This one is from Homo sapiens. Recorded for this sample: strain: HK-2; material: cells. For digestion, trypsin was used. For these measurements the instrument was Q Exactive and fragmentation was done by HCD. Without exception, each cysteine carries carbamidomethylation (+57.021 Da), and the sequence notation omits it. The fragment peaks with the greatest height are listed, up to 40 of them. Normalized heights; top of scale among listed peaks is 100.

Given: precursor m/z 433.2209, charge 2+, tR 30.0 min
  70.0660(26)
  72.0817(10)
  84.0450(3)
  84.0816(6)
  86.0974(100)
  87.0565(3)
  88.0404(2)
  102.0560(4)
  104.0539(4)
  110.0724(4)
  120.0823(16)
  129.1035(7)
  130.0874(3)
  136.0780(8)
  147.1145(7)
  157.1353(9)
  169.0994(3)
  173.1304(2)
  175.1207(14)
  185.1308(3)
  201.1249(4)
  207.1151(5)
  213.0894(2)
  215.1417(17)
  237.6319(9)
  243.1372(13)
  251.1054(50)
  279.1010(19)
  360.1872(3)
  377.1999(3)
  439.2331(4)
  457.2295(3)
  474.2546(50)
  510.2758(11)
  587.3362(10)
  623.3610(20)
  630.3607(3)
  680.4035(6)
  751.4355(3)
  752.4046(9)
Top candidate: DYLPAMR (95%)
Calculated monoisotopic mass: 864.4164 Da
Bond coverage: 4 of 6
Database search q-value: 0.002
Protein: E3 ubiquitin-protein ligase HUWE1 (HUWE1, Q7Z6Z7)
Location: 638-644
Ions assigned: {"175.1207": "y1", "377.1999": "y3", "474.2546": "y4", "237.6319": "y4(2+)", "587.3362": "y5", "279.1010": "b2", "457.2295": "y4-NH3", "88.0404": "a1", "251.1054": "a2", "169.0994": "PA internal", "70.0660": "imm. P", "86.0974": "imm. L/I", "104.0539": "imm. M", "136.0780": "imm. Y"}